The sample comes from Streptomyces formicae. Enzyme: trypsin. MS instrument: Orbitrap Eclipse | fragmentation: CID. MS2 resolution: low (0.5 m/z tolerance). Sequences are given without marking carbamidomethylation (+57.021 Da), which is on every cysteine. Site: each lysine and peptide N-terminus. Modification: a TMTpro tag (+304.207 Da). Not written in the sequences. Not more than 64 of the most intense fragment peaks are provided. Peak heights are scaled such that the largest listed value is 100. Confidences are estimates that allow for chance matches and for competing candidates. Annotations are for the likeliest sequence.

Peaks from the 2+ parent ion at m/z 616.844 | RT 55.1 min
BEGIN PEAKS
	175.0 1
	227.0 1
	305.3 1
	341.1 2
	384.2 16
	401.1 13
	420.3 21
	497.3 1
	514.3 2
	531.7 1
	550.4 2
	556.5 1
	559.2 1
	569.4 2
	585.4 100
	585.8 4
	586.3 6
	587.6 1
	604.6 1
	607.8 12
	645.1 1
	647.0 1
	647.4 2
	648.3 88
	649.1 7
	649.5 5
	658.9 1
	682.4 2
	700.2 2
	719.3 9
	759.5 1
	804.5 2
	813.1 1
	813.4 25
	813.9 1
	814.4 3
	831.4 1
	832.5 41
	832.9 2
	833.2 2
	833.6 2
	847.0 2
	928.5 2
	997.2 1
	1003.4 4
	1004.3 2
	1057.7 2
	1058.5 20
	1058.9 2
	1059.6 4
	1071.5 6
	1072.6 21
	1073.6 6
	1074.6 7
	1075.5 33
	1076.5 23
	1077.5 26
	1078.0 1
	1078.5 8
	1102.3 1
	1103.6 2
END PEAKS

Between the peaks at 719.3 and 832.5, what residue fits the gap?
A gap of 113.2 fits leucine or isoleucine (L/I), residue mass 113.1.

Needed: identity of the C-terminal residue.
R, arginine.

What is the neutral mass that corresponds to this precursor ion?
The calculation (m/z − 1.00728) × 2 returns 1231.673 Da.

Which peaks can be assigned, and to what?
401.1: y3+ | 585.4: y5+ | 813.4: y7+ | 420.3: b1+ | 648.3: b3+ | 719.3: b4+ | 832.5: b5+ | 1058.5: b7+ | 384.2: y3-NH3+ | 607.8: p-H2O++

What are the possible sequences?
1) DLDAIPER [99%]

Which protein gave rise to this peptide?
Probable cytochrome c oxidase subunit 2 (KY5_2141c, A0A291Q615), residues 156 to 163.

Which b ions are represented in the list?
b1, b3, b4, b5 and b7.

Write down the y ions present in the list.
y3, y5 and y7.

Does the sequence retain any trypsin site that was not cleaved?
Missed sites: 0.